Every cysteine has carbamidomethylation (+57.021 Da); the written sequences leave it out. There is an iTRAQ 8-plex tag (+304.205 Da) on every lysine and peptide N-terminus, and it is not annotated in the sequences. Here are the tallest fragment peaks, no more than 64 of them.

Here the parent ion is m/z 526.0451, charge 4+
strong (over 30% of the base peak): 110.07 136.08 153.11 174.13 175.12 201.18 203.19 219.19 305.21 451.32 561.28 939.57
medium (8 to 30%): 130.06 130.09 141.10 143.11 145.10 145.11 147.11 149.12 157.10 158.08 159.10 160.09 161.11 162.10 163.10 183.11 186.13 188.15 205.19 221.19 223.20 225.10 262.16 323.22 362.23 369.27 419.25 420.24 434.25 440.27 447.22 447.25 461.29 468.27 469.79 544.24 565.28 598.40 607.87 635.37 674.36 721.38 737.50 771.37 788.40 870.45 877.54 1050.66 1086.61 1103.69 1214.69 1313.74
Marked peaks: 939.57 b3 | 561.28 y5 | 175.12 y1 | 305.21 tag ion | 674.36 y6 | 1214.69 b5 | 788.40 y7 | 262.16 y2 | 544.24 y5-NH3 | 870.45 y8-NH3 | 771.37 y7-NH3 | 461.29 b3-H2O^2+
Leading candidate: KSDFQVNLNNASR
Assignment confidence: 0.99
Not ruled out: none close
Modified residues: only the fixed ones | Monoisotopic mass: 2100.1537 Da | Explained intensity: 25% | Protein: Catenin delta 1 (CTNND1, A0ABI8A0H2) | Location: 846-858 | Precursor neutral mass: 2100.151 Da | Residues whose order the peaks leave open: K1-D3, F4-Q5, N9-A11

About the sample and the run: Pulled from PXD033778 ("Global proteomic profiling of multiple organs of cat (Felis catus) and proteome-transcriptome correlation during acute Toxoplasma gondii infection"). Taxonomy: Felis catus. The peptides result from digestion with trypsin. The spectra were recorded on TripleTOF 5600.